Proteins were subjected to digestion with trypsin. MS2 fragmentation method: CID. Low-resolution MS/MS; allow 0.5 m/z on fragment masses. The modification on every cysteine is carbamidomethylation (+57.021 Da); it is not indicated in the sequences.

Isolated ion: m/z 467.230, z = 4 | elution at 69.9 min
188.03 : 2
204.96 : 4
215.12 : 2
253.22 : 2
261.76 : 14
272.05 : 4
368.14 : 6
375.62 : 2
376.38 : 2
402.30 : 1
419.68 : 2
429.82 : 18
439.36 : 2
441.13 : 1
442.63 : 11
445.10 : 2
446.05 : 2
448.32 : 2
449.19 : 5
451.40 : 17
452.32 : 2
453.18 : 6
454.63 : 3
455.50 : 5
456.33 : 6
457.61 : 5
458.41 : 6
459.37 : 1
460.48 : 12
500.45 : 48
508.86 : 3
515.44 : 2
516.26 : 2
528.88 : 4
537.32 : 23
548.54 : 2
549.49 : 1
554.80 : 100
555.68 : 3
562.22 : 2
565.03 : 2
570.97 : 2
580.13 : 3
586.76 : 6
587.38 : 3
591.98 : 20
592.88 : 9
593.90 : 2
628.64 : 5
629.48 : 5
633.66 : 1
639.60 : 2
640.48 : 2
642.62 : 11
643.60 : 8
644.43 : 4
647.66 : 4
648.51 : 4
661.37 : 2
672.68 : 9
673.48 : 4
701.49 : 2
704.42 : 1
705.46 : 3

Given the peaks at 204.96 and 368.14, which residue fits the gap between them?
With a residue mass of 163.06, tyrosine (Y) matches the gap of 163.18.

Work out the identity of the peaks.
y(4)++ at 261.76, y(11)+++ at 429.82, y(13)+++ +PD at 500.45, y(14)+++ +Y at 554.80, b(2) +GM[Oxidation] at 204.96, b(3) +Y at 368.14, b(5) +PD at 580.13, b(12)++ at 672.68

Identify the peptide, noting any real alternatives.
- GM[Oxidation]YPDPARPDIDLRPH, 0.99

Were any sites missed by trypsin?
None were missed.

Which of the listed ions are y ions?
y4, y11, y13 and y14.

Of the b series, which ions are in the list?
b2, b3, b5 and b12.